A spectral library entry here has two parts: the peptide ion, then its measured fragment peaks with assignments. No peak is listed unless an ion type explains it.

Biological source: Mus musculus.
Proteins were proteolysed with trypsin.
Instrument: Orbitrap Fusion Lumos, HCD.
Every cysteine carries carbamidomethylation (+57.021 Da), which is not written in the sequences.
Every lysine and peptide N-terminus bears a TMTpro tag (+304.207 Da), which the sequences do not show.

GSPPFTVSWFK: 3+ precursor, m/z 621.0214
m/z=120.081, I=34.1 imm F
m/z=159.092, I=54.1 imm W
m/z=305.215, I=22.0 tag ion
m/z=362.237, I=9.7 b1
m/z=431.258, I=19.1 b2-H2O
m/z=449.269, I=54.2 b2
m/z=451.321, I=100.0 y1
m/z=528.312, I=5.3 b3-H2O
m/z=598.390, I=76.7 y2
m/z=762.449, I=8.8 a5
m/z=784.469, I=20.8 y3
m/z=790.444, I=29.4 b5
m/z=871.502, I=23.3 y4
m/z=873.481, I=25.0 b6-H2O
m/z=891.492, I=17.6 b6
m/z=1059.581, I=21.0 b8-H2O
m/z=1077.587, I=7.2 b8
Match confidence: confident, 99%

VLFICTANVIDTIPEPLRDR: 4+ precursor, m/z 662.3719
m/z=120.081, I=23.0 imm F
m/z=157.109, I=2.3 y1-H2O
m/z=175.119, I=16.2 y1
m/z=186.088, I=3.0 int. AN
m/z=186.124, I=5.5 int. NV-CO
m/z=214.119, I=3.3 int. NV
m/z=227.103, I=2.4 int. PE
m/z=229.119, I=2.3 int. ID
m/z=234.091, I=2.1 int. CT-CO
m/z=244.075, I=2.5 int. CT-H2O
m/z=262.086, I=2.9 int. CT
m/z=285.156, I=2.2 int. ANV
m/z=287.136, I=3.1 int. TAN
m/z=305.215, I=5.0 tag ion
m/z=312.156, I=4.0 int. IDT-H2O
m/z=328.696, I=6.6 y5++
m/z=330.164, I=4.5 int. IDT
m/z=376.288, I=5.5 a1
m/z=386.203, I=2.2 int. TANV
m/z=404.283, I=22.4 b1
m/z=441.744, I=18.5 y7++
m/z=447.167, I=2.4 int. CTAN
m/z=482.272, I=2.3 int. PLRD
m/z=498.288, I=2.5 y8++
m/z=517.368, I=57.4 b2
m/z=548.810, I=34.9 y9++
m/z=606.323, I=13.5 y10++
m/z=636.444, I=8.5 a3
m/z=638.376, I=3.0 y5-H2O
m/z=639.359, I=4.1 y5-NH3
m/z=656.386, I=6.7 y5
m/z=664.437, I=100.0 b3
m/z=708.368, I=5.0 int. PEPLRD
m/z=712.401, I=9.4 y12++
m/z=749.527, I=3.7 a4
m/z=760.909, I=4.0 y13-NH3++
m/z=769.422, I=22.9 y13++
m/z=777.521, I=33.2 b4
m/z=796.424, I=2.5 y14-NH3++
m/z=804.941, I=16.8 y14++
m/z=846.458, I=1.9 y15-H2O++
m/z=846.954, I=3.9 y15-NH3++
m/z=855.465, I=19.8 y15++
m/z=864.470, I=5.6 y7-H2O
m/z=865.456, I=16.9 y7-NH3
m/z=882.481, I=13.9 y7
m/z=926.476, I=1.8 y16-H2O++
m/z=926.972, I=6.2 y16-NH3++
m/z=935.479, I=21.6 y16++
m/z=937.554, I=4.9 b5
m/z=992.021, I=3.5 y17++
m/z=1079.593, I=2.0 y9-NH3
m/z=1096.609, I=3.4 y9
m/z=1194.617, I=3.7 y10-NH3
Match confidence: confident, 99%

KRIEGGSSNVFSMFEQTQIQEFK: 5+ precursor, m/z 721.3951
m/z=101.071, I=15.1 imm Q
m/z=102.055, I=4.8 imm E
m/z=104.053, I=13.2 imm M
m/z=120.081, I=76.4 imm F
m/z=212.103, I=14.2 int. QT-H2O
m/z=214.155, I=3.1 int. QI-CO
m/z=230.114, I=17.6 int. QT
m/z=240.098, I=11.2 int. EQ-H2O
m/z=242.150, I=7.2 int. QI
m/z=249.123, I=6.8 int. FE-CO
m/z=251.122, I=5.0 int. MF-CO
m/z=258.109, I=10.3 int. EQ
m/z=277.118, I=15.2 int. FE
m/z=279.116, I=4.2 int. MF
m/z=299.698, I=6.2 y2++
m/z=305.215, I=9.9 tag ion
m/z=366.148, I=3.5 int. FSM
m/z=405.178, I=7.0 int. FEQ
m/z=408.159, I=3.7 int. MFE
m/z=419.243, I=13.6 y4-H2O++
m/z=451.320, I=73.2 y1
m/z=513.303, I=54.2 b9+++
m/z=546.326, I=52.9 b10+++
m/z=568.376, I=3.9 b4++
m/z=595.349, I=27.3 b11+++
m/z=598.389, I=62.8 y2
m/z=624.359, I=56.4 b12+++
m/z=668.041, I=5.4 b13+++
m/z=709.421, I=8.8 y3-H2O
m/z=712.433, I=4.5 b8++
m/z=717.063, I=3.6 b14+++
m/z=727.432, I=40.2 y3
m/z=760.082, I=5.8 b15+++
m/z=760.944, I=3.3 b9-NH3++
m/z=769.451, I=100.0 b9++
m/z=810.474, I=4.4 b10-NH3++
m/z=818.986, I=73.6 b10++
m/z=837.480, I=6.6 y4-H2O
m/z=838.466, I=20.4 y4-NH3
m/z=855.491, I=36.5 y4
m/z=892.521, I=28.4 b11++
m/z=927.031, I=46.2 b12-H2O++
m/z=936.037, I=49.4 b12++
m/z=968.575, I=14.9 y5
m/z=992.551, I=10.7 b13-H2O++
m/z=1001.556, I=20.3 b13++
m/z=1075.093, I=8.0 b14++
m/z=1096.635, I=3.1 y6
m/z=1139.614, I=9.8 b15++
Match confidence: confident, 99%

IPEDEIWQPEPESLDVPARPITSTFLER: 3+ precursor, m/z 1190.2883
m/z=112.087, I=2.5 imm R-NH3
m/z=158.092, I=2.3 y1-NH3
m/z=159.092, I=11.5 imm W
m/z=175.119, I=25.2 y1
m/z=199.108, I=6.1 int. PE-CO
m/z=227.103, I=12.9 int. PE
m/z=243.134, I=2.0 int. EI
m/z=245.077, I=3.2 int. ED
m/z=296.125, I=1.8 int. PES-H2O
m/z=304.161, I=2.0 y2
m/z=305.215, I=39.7 tag ion
m/z=314.134, I=4.0 int. PES
m/z=315.146, I=5.6 int. WQ
m/z=342.130, I=14.1 int. PED
m/z=358.160, I=2.9 int. DEI
m/z=390.304, I=62.4 a1
m/z=418.299, I=100.0 b1
m/z=424.267, I=2.1 int. VPAR
m/z=443.177, I=3.7 int. EPES
m/z=471.172, I=27.6 int. PEDE
m/z=542.246, I=9.3 int. PESLD
m/z=564.315, I=2.3 y4
m/z=584.256, I=13.2 int. PEDEI
m/z=644.396, I=3.9 b3
m/z=665.364, I=1.9 y5
m/z=685.875, I=1.7 y12-NH3++
m/z=694.389, I=8.2 y12++
m/z=735.412, I=3.0 y13-NH3++
m/z=743.923, I=61.2 y13++
m/z=752.394, I=3.0 y6
m/z=759.421, I=11.5 b4
m/z=770.337, I=5.8 int. PEDEIW
m/z=853.447, I=2.6 y7
m/z=860.470, I=1.9 a5
m/z=888.464, I=17.1 b5
m/z=901.495, I=6.4 y16++
m/z=973.552, I=2.1 a6
m/z=1001.549, I=12.6 b6
m/z=1014.541, I=19.0 y18++
m/z=1063.579, I=21.2 y9
m/z=1119.084, I=2.0 y20-NH3++
m/z=1127.591, I=13.9 y20++
m/z=1128.091, I=26.2 y20++ M+1
m/z=1159.625, I=1.9 a7
m/z=1183.109, I=5.0 y21-NH3++
m/z=1187.625, I=4.3 b7
m/z=1284.652, I=4.7 y22++
m/z=1285.159, I=10.9 y22++ M+1
m/z=1315.690, I=3.1 b8
m/z=1341.200, I=3.3 y23++
m/z=1341.701, I=7.3 y23++ M+1
m/z=1370.744, I=8.0 y12-NH3
m/z=1387.767, I=1.6 y12
m/z=1397.210, I=3.1 y24-NH3++
m/z=1405.725, I=4.8 y24++
m/z=1406.224, I=10.1 y24++ M+1
m/z=1469.812, I=4.1 y13-NH3
m/z=1486.837, I=6.7 y13
m/z=1487.844, I=6.9 y13 M+1
m/z=1567.792, I=3.7 b25-H2O++
m/z=1576.283, I=7.1 y27++
Match confidence: confident, 99%

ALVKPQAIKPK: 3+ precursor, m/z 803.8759
m/z=305.215, I=42.7 tag ion
m/z=348.257, I=11.8 a1
m/z=376.251, I=37.0 b1
m/z=451.321, I=20.9 y1
m/z=489.336, I=37.6 b2
m/z=510.857, I=20.1 b4++
m/z=530.363, I=6.6 y2-H2O
m/z=548.373, I=100.0 y2
m/z=588.404, I=35.9 b3
m/z=623.413, I=6.1 b6++
m/z=645.459, I=4.0 int. LVK
m/z=658.931, I=12.0 b7++
m/z=695.458, I=12.6 y7++
m/z=729.457, I=3.9 int. KPQA
m/z=842.542, I=38.1 int. PQAIK
m/z=911.611, I=8.7 y8++
m/z=931.624, I=17.7 b9++
m/z=980.675, I=20.7 y3
m/z=992.714, I=8.0 a4
m/z=1020.707, I=41.7 b4
m/z=1093.754, I=7.0 y4
m/z=1164.798, I=8.0 y5
m/z=1245.819, I=7.5 b6
m/z=1275.827, I=4.8 y6-NH3
m/z=1316.859, I=6.1 b7
m/z=1389.913, I=22.6 y7
Match confidence: confident, 99%

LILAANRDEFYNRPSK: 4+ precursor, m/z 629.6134
m/z=136.076, I=23.0 imm Y
m/z=305.215, I=85.9 tag ion
m/z=318.207, I=13.1 y3++
m/z=390.303, I=13.0 a1
m/z=418.299, I=48.7 b1
m/z=451.321, I=100.0 y1
m/z=531.384, I=54.7 b2
m/z=538.354, I=84.9 y2
m/z=586.362, I=24.3 b8++
m/z=608.344, I=31.8 y7++
m/z=625.362, I=15.4 p-NH3++++
m/z=627.683, I=30.7 b13+++
m/z=635.406, I=87.2 y3
m/z=644.469, I=36.3 b3
m/z=650.882, I=42.0 b9++
m/z=672.867, I=35.9 y8++
m/z=689.046, I=10.7 b15+++
m/z=715.504, I=23.8 b4
m/z=724.418, I=37.6 b10++
m/z=730.380, I=26.7 y9++
m/z=786.539, I=11.2 b5
m/z=799.920, I=10.7 y10-NH3++
m/z=805.950, I=17.7 b11++
m/z=808.435, I=16.8 y10++
m/z=856.939, I=14.4 y11-NH3++
m/z=862.970, I=23.2 b12++
m/z=892.459, I=24.0 y12-NH3++
m/z=927.977, I=13.4 y13-NH3++
m/z=932.502, I=12.3 b13-NH3++
m/z=984.517, I=9.7 y14-NH3++
m/z=1041.064, I=11.5 y15-NH3++
Match confidence: confident, 99%